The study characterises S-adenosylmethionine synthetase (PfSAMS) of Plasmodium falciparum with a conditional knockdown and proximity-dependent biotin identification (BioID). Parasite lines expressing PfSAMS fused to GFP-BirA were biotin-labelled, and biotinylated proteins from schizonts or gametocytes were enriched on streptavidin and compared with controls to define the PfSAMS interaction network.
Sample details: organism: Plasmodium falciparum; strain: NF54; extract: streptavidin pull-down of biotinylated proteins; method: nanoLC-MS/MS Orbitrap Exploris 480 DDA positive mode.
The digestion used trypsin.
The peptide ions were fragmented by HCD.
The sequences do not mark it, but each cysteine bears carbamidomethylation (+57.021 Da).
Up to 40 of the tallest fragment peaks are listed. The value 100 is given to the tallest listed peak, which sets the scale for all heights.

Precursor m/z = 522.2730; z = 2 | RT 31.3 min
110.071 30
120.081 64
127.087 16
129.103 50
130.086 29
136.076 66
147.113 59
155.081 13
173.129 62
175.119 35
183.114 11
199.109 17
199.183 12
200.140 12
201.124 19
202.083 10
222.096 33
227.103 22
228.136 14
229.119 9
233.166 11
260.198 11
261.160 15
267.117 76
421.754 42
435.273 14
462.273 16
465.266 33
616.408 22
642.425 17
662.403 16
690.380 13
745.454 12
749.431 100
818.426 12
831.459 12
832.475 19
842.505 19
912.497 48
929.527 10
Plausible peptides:
1) MYSNIFLR [secure]
Precursor mass error: +4.3 ppm
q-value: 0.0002
Assignments:
175.119 → y1
435.273 → y3
662.403 → y5
749.431 → y6
912.497 → y7
267.117 → a2
120.081 → immonium F
136.076 → immonium Y